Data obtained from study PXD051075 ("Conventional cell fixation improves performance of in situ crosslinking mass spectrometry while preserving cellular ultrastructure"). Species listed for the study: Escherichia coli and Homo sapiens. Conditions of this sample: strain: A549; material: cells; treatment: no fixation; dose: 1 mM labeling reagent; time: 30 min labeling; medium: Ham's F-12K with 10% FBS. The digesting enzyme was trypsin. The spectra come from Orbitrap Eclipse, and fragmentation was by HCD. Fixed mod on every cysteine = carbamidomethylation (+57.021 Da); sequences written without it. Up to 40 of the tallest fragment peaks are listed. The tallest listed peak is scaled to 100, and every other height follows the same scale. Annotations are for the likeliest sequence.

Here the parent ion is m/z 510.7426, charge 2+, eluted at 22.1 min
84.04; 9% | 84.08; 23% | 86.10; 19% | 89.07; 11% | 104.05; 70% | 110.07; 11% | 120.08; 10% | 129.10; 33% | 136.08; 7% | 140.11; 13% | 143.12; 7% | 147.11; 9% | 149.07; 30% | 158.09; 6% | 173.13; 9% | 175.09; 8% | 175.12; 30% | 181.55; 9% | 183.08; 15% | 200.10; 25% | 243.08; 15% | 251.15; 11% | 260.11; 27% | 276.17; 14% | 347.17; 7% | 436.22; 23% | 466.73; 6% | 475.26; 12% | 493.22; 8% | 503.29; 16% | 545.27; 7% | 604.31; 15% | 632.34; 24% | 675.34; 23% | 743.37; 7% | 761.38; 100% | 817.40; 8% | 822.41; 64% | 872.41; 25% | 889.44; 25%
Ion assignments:
84.04 → Imm-E-H2O
86.10 → Imm-L/I
104.05 → Imm-M
158.09 → y1-NH3
175.12 → y1
243.08 → b2-NH3
260.11 → b2
276.17 → y2
436.22 → y7-H2O++
503.29 → y4
632.34 → y5
743.37 → y6-H2O
761.38 → y6
872.41 → y7-NH3
889.44 → y7
Rank 1: MQEENITR
Confidence in the match: probable
Runners-up: MQEEEARK, unlikely
The fragments do not clearly separate these candidates.
Matched intensity: 52%
Backbone bonds with an ion: 6 of 7
Taxon: Homo sapiens
Neutral mass: 1019.471 Da
Stretches of unproven order: N5-I6